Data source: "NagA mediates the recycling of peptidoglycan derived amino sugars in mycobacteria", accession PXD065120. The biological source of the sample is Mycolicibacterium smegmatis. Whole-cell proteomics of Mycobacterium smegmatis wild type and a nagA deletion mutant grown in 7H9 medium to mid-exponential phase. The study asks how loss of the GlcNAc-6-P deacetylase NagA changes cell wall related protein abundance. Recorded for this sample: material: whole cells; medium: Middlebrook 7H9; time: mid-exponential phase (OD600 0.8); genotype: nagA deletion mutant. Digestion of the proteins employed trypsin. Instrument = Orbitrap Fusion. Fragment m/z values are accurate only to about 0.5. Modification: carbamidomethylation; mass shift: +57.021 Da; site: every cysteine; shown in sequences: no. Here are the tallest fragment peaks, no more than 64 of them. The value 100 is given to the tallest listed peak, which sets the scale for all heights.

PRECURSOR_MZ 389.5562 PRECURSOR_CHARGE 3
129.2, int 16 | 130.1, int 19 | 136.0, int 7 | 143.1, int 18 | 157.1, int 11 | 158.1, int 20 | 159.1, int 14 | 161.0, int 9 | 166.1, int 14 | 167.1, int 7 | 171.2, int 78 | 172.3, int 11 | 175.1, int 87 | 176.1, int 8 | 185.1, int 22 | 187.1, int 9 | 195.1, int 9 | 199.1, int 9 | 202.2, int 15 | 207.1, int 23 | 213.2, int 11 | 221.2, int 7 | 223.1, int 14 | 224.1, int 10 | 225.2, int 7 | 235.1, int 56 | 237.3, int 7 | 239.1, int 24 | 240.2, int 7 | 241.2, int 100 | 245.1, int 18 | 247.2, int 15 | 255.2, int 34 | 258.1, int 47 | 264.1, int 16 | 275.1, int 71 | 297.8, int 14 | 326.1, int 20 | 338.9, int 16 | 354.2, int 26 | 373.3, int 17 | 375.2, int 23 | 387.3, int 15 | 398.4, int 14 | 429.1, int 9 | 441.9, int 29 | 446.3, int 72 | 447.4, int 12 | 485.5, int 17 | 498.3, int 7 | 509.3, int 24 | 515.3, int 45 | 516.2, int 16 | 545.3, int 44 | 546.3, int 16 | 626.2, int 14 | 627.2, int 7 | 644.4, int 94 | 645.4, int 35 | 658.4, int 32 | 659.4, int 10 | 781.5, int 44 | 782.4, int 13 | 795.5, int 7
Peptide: HHPHLVALSR
Confidence: 0.99
Molecular formula: C52H83N19O12
Calculated monoisotopic mass: 1165.6469 Da
Mass error: -0.1 ppm
Intensity explained: 44%
Bonds covered: 8 of 9
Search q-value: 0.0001
From protein: Peptidase M20 domain-containing protein 2 (MSMEG_1679, A0QT17)
Protein's organism: Mycolicibacterium smegmatis
Measured neutral mass: 1165.647 Da
Explained peaks:
157.1	y1-H2O
158.1	y1-NH3
175.1	y1
241.2	b6 3+
245.1	y2-NH3
247.2	a2
255.2	b4 2+
275.1	b2
354.2	b3-H2O
375.2	y3
398.4	y7 2+
446.3	y4
447.4	y4 isotope
509.3	b4
515.3	y9 2+
545.3	y5
546.3	y5 isotope
658.4	y6
659.4	y6 isotope
795.5	y7